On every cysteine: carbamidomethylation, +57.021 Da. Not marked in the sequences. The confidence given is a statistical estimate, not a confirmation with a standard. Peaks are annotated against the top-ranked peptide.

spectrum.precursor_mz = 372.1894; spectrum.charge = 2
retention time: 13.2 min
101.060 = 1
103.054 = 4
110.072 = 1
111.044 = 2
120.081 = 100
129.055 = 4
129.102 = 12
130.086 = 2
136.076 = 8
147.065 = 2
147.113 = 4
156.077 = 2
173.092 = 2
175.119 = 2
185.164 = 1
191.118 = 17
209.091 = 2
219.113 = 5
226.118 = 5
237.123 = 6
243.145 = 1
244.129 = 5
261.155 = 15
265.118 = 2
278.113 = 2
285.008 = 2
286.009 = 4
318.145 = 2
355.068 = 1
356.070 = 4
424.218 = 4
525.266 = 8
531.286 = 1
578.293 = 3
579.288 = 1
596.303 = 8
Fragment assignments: y1 at 147.113 | y3 at 261.155 | y4 at 424.218 | y5 at 525.266 | b2 at 219.113 | y1-H2O at 129.102 | y1-NH3 at 130.086 | y3-H2O at 243.145 | y3-NH3 at 244.129 | a2 at 191.118 | internal TY-CO at 237.123 | internal TY at 265.118 | internal YGG at 278.113 | immonium F at 120.081 | immonium Y at 136.076
Peptide: AFTYGGK
Match probability: 85%
Runners-up: FATYGGK (5%)
Two adjacent residues could be the other way round.
Modified residues: none; Chemical formula: C35H50N8O10; Intensity explained: 78%; Cleavages seen: 4 of 6; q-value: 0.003; Peptide ends: one end was not made by the enzyme

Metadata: Cleavage enzyme: trypsin. Run on Q Exactive HF, fragmented with HCD.